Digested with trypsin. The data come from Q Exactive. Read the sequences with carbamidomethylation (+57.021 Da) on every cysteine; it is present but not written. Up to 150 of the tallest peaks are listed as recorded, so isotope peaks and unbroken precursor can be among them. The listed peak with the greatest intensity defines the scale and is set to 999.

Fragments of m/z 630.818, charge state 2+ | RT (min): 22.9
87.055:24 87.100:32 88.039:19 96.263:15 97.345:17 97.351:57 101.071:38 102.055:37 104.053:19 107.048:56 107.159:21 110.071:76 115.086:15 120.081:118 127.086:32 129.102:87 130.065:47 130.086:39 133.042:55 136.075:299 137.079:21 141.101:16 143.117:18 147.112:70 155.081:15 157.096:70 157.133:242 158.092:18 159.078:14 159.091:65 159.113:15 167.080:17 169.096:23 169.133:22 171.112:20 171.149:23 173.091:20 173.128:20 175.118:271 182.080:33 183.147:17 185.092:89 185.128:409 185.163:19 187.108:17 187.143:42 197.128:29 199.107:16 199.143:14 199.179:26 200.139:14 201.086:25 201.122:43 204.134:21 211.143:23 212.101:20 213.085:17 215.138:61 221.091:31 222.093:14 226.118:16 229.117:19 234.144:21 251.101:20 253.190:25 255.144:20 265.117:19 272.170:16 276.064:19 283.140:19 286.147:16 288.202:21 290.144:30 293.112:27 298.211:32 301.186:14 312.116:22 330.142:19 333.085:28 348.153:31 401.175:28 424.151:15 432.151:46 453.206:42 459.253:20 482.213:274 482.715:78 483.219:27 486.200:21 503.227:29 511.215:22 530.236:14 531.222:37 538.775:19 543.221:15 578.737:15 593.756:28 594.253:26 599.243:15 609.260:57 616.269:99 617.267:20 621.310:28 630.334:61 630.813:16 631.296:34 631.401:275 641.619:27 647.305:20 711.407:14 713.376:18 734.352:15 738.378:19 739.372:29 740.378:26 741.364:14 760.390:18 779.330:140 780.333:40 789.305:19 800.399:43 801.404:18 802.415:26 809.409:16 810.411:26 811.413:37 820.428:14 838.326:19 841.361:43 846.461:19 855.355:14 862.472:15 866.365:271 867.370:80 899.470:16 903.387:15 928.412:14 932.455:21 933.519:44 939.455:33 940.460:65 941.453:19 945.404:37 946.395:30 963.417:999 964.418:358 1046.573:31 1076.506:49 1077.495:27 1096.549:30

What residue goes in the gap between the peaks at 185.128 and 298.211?
It works out to 113.083, which fits leucine or isoleucine (L/I) (residue mass 113.084).

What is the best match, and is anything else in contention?
  ALIPSYYYDR 0.99

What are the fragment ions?
88.04 is imm(D) | 136.08 is imm(Y) | 137.08 is imm(Y) 13C | 157.10 is int(PS-CO) | 157.13 is a(2) | 158.09 is y(1)-NH3 | 167.08 is int(PS-H2O) | 175.12 is y(1) | 183.15 is int(IP-CO) | 185.09 is int(PS) | 185.13 is b(2) | 211.14 is int(IP) | 251.10 is int(SY) | 290.14 is y(2) | 298.21 is b(3) | 330.14 is int(PSY-H2O) | 348.15 is int(PSY) | 453.21 is y(3) | 482.21 is y(7)^2 | 482.72 is y(7)^2 13C | 483.22 is y(7)^2 13C2 | 511.22 is int(PSYY) | 530.24 is y(8)-NH3^2 | 599.24 is y(4)-NH3 | 616.27 is y(4) | 630.81 is p^2 | 779.33 is y(5) | 780.33 is y(5) 13C | 789.31 is int(PSYYYD) | 866.37 is y(6) | 867.37 is y(6) 13C | 945.40 is y(7)-H2O | 946.40 is y(7)-NH3 | 963.42 is y(7) | 964.42 is y(7) 13C | 1076.51 is y(8)

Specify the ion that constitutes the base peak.
The ion at m/z 963.417 is y(7), corresponding to the last 7 residues (PSYYYDR), charge 1+.

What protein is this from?
Tissue factor pathway inhibitor (TFPI2, A0A8C0S961), residues 48 to 57.